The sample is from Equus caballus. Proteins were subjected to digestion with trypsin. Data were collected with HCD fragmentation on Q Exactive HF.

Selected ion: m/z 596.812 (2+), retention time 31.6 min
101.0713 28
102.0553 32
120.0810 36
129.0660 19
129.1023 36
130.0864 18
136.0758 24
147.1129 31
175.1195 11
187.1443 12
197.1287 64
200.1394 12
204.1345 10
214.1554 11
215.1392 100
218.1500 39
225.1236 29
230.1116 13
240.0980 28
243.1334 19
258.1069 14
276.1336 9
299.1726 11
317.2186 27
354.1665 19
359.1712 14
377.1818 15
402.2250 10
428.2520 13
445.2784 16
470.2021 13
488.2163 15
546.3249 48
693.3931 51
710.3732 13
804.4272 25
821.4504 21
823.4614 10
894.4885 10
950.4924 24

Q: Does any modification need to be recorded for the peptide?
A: No modification to report.

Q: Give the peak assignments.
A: 215.1392 [a2+], 693.3931 [y6+], 546.3249 [y5+], 218.1500 [y2+], 129.1023 [y1-H2O+], 120.0810 [F immonium], 102.0553 [a1+], 147.1129 [y1+], 225.1236 [b2-H2O+], 240.0980 [int(EQ-H2O)], 101.0713 [Q immonium], 317.2186 [y3+], 804.4272 [y7-NH3+], 950.4924 [y8+], 821.4504 [y7+], 243.1334 [b2+], 354.1665 [b3-H2O+], 130.0864 [y1-NH3+], 445.2784 [y4+], 377.1818 [int(QFT)], 258.1069 [int(EQ)], 359.1712 [int(QFT-H2O)], 230.1116 [int(TQ)], 428.2520 [y4-NH3+], 200.1394 [y2-H2O+], 402.2250 [y7-H2O++], 276.1336 [int(QF)]

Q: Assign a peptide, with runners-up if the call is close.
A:
  ELEQFTQVAK	99%
Another precursor seems to contribute: LGQALTEVYAK (2+, m/z 596.83): 299.1726 [b3+], 710.3732 [y6+], 823.4614 [y7+], 894.4885 [y8+]